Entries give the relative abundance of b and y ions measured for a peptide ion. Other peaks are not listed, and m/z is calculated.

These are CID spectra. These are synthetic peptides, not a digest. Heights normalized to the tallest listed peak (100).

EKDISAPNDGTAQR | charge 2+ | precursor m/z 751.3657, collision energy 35
m/z 858.406 | rel 100.0 | ann y8+
m/z 1016.476 | rel 52.0 | ann y10+
m/z 532.284 | rel 40.0 | ann y5+
m/z 929.444 | rel 31.0 | ann y9+
m/z 970.448 | rel 19.0 | ann b9+
m/z 1244.587 | rel 15.0 | ann y12+
m/z 1129.560 | rel 12.0 | ann y11+
m/z 644.325 | rel 8.0 | ann b6+
m/z 686.844 | rel 7.0 | ann y13++
m/z 373.172 | rel 5.0 | ann b3+
m/z 486.256 | rel 4.0 | ann b4+
m/z 258.145 | rel 3.0 | ann b2+
m/z 647.311 | rel 3.0 | ann y6+
m/z 374.215 | rel 2.0 | ann y3+
m/z 573.288 | rel 2.0 | ann b5+
m/z 761.354 | rel 2.0 | ann y7+
m/z 1327.612 | rel 2.0 | ann b13+
m/z 514.238 | rel 1.0 | ann b10++

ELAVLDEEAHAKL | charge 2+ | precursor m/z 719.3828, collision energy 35
m/z 1025.526 | rel 100.0 | ann y9+
m/z 912.442 | rel 94.3 | ann y8+
m/z 654.862 | rel 88.6 | ann y12++
m/z 1178.569 | rel 85.7 | ann b11+
m/z 653.836 | rel 60.0 | ann b12++
m/z 598.320 | rel 48.6 | ann y11++
m/z 668.373 | rel 37.1 | ann y6+
m/z 589.788 | rel 31.4 | ann b11++
m/z 797.415 | rel 31.4 | ann y7+
m/z 1124.595 | rel 25.7 | ann y10+
m/z 260.197 | rel 22.9 | ann y2+
m/z 1107.532 | rel 22.9 | ann b10+
m/z 539.330 | rel 20.0 | ann y5+
m/z 1195.632 | rel 20.0 | ann y11+
m/z 413.239 | rel 17.1 | ann b4+
m/z 243.134 | rel 14.3 | ann b2+
m/z 314.171 | rel 14.3 | ann b3+
m/z 468.293 | rel 14.3 | ann y4+
m/z 513.267 | rel 14.3 | ann y9++
m/z 641.350 | rel 14.3 | ann b6+
m/z 331.234 | rel 11.4 | ann y3+
m/z 562.801 | rel 11.4 | ann y10++
m/z 526.324 | rel 8.6 | ann b5+
m/z 554.269 | rel 8.6 | ann b10++
m/z 899.436 | rel 8.6 | ann b8+
m/z 970.473 | rel 8.6 | ann b9+
m/z 334.690 | rel 5.7 | ann y6++
m/z 456.725 | rel 5.7 | ann y8++
m/z 770.393 | rel 2.9 | ann b7+

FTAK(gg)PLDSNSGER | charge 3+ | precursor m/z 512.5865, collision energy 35
m/z 644.318 | rel 100.0 | ann y11++
m/z 487.731 | rel 44.0 | ann y9++
m/z 562.298 | rel 32.0 | ann b4+
m/z 249.123 | rel 22.0 | ann b2+
m/z 608.799 | rel 22.0 | ann y10++
m/z 694.842 | rel 19.0 | ann y12++
m/z 448.215 | rel 18.0 | ann y4+
m/z 361.183 | rel 12.0 | ann y3+
m/z 649.290 | rel 11.0 | ann y6+
m/z 974.454 | rel 11.0 | ann y9+
m/z 764.317 | rel 10.0 | ann y7+
m/z 386.721 | rel 9.0 | ann b6++
m/z 444.235 | rel 9.0 | ann b7++
m/z 588.288 | rel 8.0 | ann b10++
m/z 544.772 | rel 6.0 | ann b9++
m/z 325.149 | rel 5.0 | ann y6++
m/z 382.662 | rel 4.0 | ann y7++
m/z 616.799 | rel 4.0 | ann b11++
m/z 772.435 | rel 4.0 | ann b6+
m/z 175.119 | rel 2.0 | ann y1+
m/z 320.160 | rel 2.0 | ann b3+
m/z 659.351 | rel 2.0 | ann b5+
m/z 681.320 | rel 2.0 | ann b12++
m/z 887.462 | rel 2.0 | ann b7+
m/z 281.633 | rel 1.0 | ann y5++
m/z 304.162 | rel 1.0 | ann y2+
m/z 330.179 | rel 1.0 | ann b5++

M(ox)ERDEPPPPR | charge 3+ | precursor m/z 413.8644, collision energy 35
m/z 282.169 | rel 100.0 | ann y5++
m/z 387.658 | rel 100.0 | ann b6++
m/z 466.277 | rel 70.0 | ann y4+
m/z 677.256 | rel 46.0 | ann b5+
m/z 369.224 | rel 36.0 | ann y3+
m/z 339.132 | rel 30.0 | ann b5++
m/z 436.184 | rel 18.0 | ann b7++
m/z 563.330 | rel 17.0 | ann y5+
m/z 233.642 | rel 16.0 | ann y4++
m/z 774.309 | rel 6.0 | ann b6+
m/z 274.610 | rel 5.0 | ann b4++
m/z 548.213 | rel 4.0 | ann b4+
m/z 272.172 | rel 3.0 | ann y2+
m/z 346.690 | rel 2.0 | ann y6++
m/z 404.203 | rel 2.0 | ann y7++
m/z 482.254 | rel 2.0 | ann y8++
m/z 546.775 | rel 2.0 | ann y9++
m/z 484.711 | rel 1.0 | ann b8++

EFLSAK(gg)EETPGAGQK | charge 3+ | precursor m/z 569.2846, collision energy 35
m/z 557.304 | rel 100.0 | ann y6+
m/z 658.352 | rel 14.0 | ann y7+
m/z 279.156 | rel 11.0 | ann y6++
m/z 615.310 | rel 7.0 | ann y11++
m/z 458.722 | rel 6.0 | ann y9++
m/z 579.791 | rel 6.0 | ann y10++
m/z 715.368 | rel 6.0 | ann y13++
m/z 329.680 | rel 3.0 | ann y7++
m/z 460.251 | rel 3.0 | ann y5+
m/z 548.271 | rel 2.0 | ann b5+
m/z 787.394 | rel 2.0 | ann y8+
m/z 477.234 | rel 1.0 | ann b4+

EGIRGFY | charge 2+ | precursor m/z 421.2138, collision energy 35
m/z 182.081 | rel 100.0 | ann y1+
m/z 660.346 | rel 9.8 | ann b6+
m/z 386.171 | rel 5.9 | ann y3+
m/z 542.272 | rel 3.9 | ann y4+
m/z 329.150 | rel 2.0 | ann y2+

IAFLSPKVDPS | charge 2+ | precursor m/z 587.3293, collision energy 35
m/z 729.378 | rel 100.0 | ann y7+
m/z 642.346 | rel 75.0 | ann y6+
m/z 971.556 | rel 56.2 | ann b9+
m/z 530.787 | rel 43.8 | ann y10++
m/z 332.197 | rel 40.6 | ann b3+
m/z 445.281 | rel 40.6 | ann b4+
m/z 486.282 | rel 40.6 | ann b9++
m/z 495.269 | rel 37.5 | ann y9++
m/z 417.198 | rel 31.2 | ann y4+
m/z 842.462 | rel 31.2 | ann y8+
m/z 989.530 | rel 31.2 | ann y9+
m/z 532.313 | rel 28.1 | ann b5+
m/z 203.103 | rel 25.0 | ann y2+
m/z 534.808 | rel 25.0 | ann b10++
m/z 856.529 | rel 12.5 | ann b8+
m/z 185.128 | rel 9.4 | ann b2+
m/z 318.130 | rel 6.2 | ann y3+
m/z 545.293 | rel 6.2 | ann y5+
m/z 1060.567 | rel 3.1 | ann y10+

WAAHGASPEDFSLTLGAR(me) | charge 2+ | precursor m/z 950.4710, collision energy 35
m/z 786.394 | rel 100.0 | ann y15++
m/z 1219.632 | rel 84.0 | ann y11+
m/z 1434.722 | rel 54.0 | ann y14+
m/z 1306.664 | rel 45.0 | ann y12+
m/z 821.913 | rel 43.0 | ann y16++
m/z 878.509 | rel 35.0 | ann y8+
m/z 681.310 | rel 33.0 | ann b7+
m/z 857.431 | rel 29.0 | ann y17++
m/z 1022.433 | rel 22.0 | ann b10+
m/z 594.278 | rel 19.0 | ann b6+
m/z 1377.701 | rel 19.0 | ann y13+
m/z 466.220 | rel 15.0 | ann b4+
m/z 907.406 | rel 11.0 | ann b9+
m/z 993.536 | rel 11.0 | ann y9+
m/z 531.325 | rel 8.0 | ann y5+
m/z 731.441 | rel 8.0 | ann y7+
m/z 523.241 | rel 7.0 | ann b5+
m/z 778.363 | rel 7.0 | ann b8+
m/z 644.409 | rel 6.0 | ann y6+
m/z 1169.501 | rel 6.0 | ann b11+
m/z 856.407 | rel 5.0 | ann b17++
m/z 1571.781 | rel 5.0 | ann y15+
m/z 430.277 | rel 4.0 | ann y4+
m/z 610.320 | rel 4.0 | ann y11++
m/z 820.889 | rel 4.0 | ann b16++
m/z 1122.579 | rel 4.0 | ann y10+
m/z 1711.807 | rel 4.0 | ann b17+
m/z 561.793 | rel 3.0 | ann y10++
m/z 585.254 | rel 3.0 | ann b11++
m/z 628.770 | rel 3.0 | ann b12++
m/z 653.836 | rel 3.0 | ann y12++
m/z 689.354 | rel 3.0 | ann y13++
m/z 1256.533 | rel 3.0 | ann b12+
m/z 1583.749 | rel 3.0 | ann b15+
m/z 317.193 | rel 2.0 | ann y3+
m/z 497.272 | rel 2.0 | ann y9++
m/z 685.312 | rel 2.0 | ann b13++
m/z 717.865 | rel 2.0 | ann y14++
m/z 735.836 | rel 2.0 | ann b14++
m/z 792.378 | rel 2.0 | ann b15++
m/z 1369.617 | rel 2.0 | ann b13+
m/z 1470.665 | rel 2.0 | ann b14+
m/z 1713.855 | rel 2.0 | ann y17+
m/z 329.161 | rel 1.0 | ann b3+

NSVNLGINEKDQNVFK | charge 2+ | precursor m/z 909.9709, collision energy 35
m/z 1291.664 | rel 100.0 | ann y11+
m/z 878.473 | rel 78.6 | ann y7+
m/z 1121.559 | rel 71.4 | ann y9+
m/z 759.899 | rel 66.7 | ann y13++
m/z 1184.591 | rel 54.8 | ann b11+
m/z 635.351 | rel 35.7 | ann y5+
m/z 646.336 | rel 31.0 | ann y11++
m/z 750.378 | rel 31.0 | ann y6+
m/z 1518.791 | rel 31.0 | ann y13+
m/z 1525.760 | rel 26.2 | ann b14+
m/z 809.433 | rel 23.8 | ann y14++
m/z 852.949 | rel 23.8 | ann y15++
m/z 1404.748 | rel 23.8 | ann y12+
m/z 1234.643 | rel 21.4 | ann y10+
m/z 294.181 | rel 16.7 | ann y2+
m/z 763.384 | rel 16.7 | ann b14++
m/z 836.918 | rel 16.7 | ann b15++
m/z 1007.516 | rel 16.7 | ann y8+
m/z 698.383 | rel 14.3 | ann b7+
m/z 702.878 | rel 14.3 | ann y12++
m/z 617.825 | rel 11.9 | ann y10++
m/z 528.278 | rel 9.5 | ann b5+
m/z 713.850 | rel 9.5 | ann b13++
m/z 941.469 | rel 9.5 | ann b9+
m/z 1312.649 | rel 9.5 | ann b12+
m/z 393.250 | rel 7.1 | ann y3+
m/z 415.194 | rel 7.1 | ann b4+
m/z 507.293 | rel 7.1 | ann y4+
m/z 585.299 | rel 7.1 | ann b6+
m/z 812.426 | rel 7.1 | ann b8+
m/z 1069.564 | rel 7.1 | ann b10+
m/z 1426.692 | rel 7.1 | ann b13+
m/z 1672.829 | rel 7.1 | ann b15+
m/z 301.151 | rel 4.8 | ann b3+
m/z 592.799 | rel 2.4 | ann b11++

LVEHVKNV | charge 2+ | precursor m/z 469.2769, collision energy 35
m/z 725.394 | rel 100.0 | ann y6+
m/z 578.330 | rel 62.0 | ann b5+
m/z 363.201 | rel 59.0 | ann y6++
m/z 410.737 | rel 58.0 | ann b7++
m/z 706.425 | rel 52.0 | ann b6+
m/z 596.352 | rel 51.0 | ann y5+
m/z 353.716 | rel 50.0 | ann b6++
m/z 213.160 | rel 49.0 | ann b2+
m/z 360.224 | rel 35.0 | ann y3+
m/z 412.735 | rel 32.0 | ann y7++
m/z 232.129 | rel 28.0 | ann y2+
m/z 459.293 | rel 26.0 | ann y4+
m/z 479.261 | rel 21.0 | ann b4+
m/z 342.202 | rel 12.0 | ann b3+
m/z 298.679 | rel 9.0 | ann y5++
m/z 824.462 | rel 7.0 | ann y7+
m/z 820.468 | rel 4.0 | ann b7+

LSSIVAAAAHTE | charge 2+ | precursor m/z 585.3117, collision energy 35
m/z 670.315 | rel 100.0 | ann y7+
m/z 769.384 | rel 84.0 | ann y8+
m/z 528.241 | rel 60.0 | ann y5+
m/z 599.278 | rel 59.0 | ann y6+
m/z 457.204 | rel 39.0 | ann y4+
m/z 921.515 | rel 33.0 | ann b10+
m/z 386.167 | rel 29.0 | ann y3+
m/z 500.308 | rel 23.0 | ann b5+
m/z 969.500 | rel 23.0 | ann y10+
m/z 642.382 | rel 22.0 | ann b7+
m/z 713.419 | rel 17.0 | ann b8+
m/z 784.456 | rel 16.0 | ann b9+
m/z 249.108 | rel 14.0 | ann y2+
m/z 571.345 | rel 12.0 | ann b6+
m/z 401.239 | rel 10.0 | ann b4+
m/z 511.785 | rel 9.0 | ann b11++
m/z 882.468 | rel 8.0 | ann y9+
m/z 1022.563 | rel 6.0 | ann b11+
m/z 201.123 | rel 5.0 | ann b2+
m/z 461.261 | rel 4.0 | ann b10++
m/z 485.254 | rel 4.0 | ann y10++
m/z 288.155 | rel 3.0 | ann b3+
m/z 385.196 | rel 3.0 | ann y8++
m/z 1056.532 | rel 3.0 | ann y11+
m/z 300.143 | rel 2.0 | ann y6++
m/z 441.738 | rel 1.0 | ann y9++

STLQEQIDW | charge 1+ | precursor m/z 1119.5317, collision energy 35
m/z 800.415 | rel 100.0 | ann b7+
m/z 915.442 | rel 87.0 | ann b8+
m/z 687.331 | rel 26.0 | ann b6+
m/z 559.272 | rel 10.0 | ann b5+
m/z 931.452 | rel 10.0 | ann y7+
m/z 818.368 | rel 8.0 | ann y6+
m/z 561.267 | rel 7.0 | ann y4+
m/z 690.309 | rel 6.0 | ann y5+
m/z 430.230 | rel 3.0 | ann b4+

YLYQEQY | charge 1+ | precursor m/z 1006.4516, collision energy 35
m/z 825.378 | rel 100.0 | ann b6+
m/z 697.319 | rel 71.0 | ann b5+
m/z 730.304 | rel 43.0 | ann y5+
m/z 568.277 | rel 24.0 | ann b4+
m/z 567.241 | rel 15.0 | ann y4+
m/z 440.218 | rel 7.0 | ann b3+
m/z 439.182 | rel 6.0 | ann y3+
m/z 843.388 | rel 3.0 | ann y6+
m/z 310.140 | rel 2.0 | ann y2+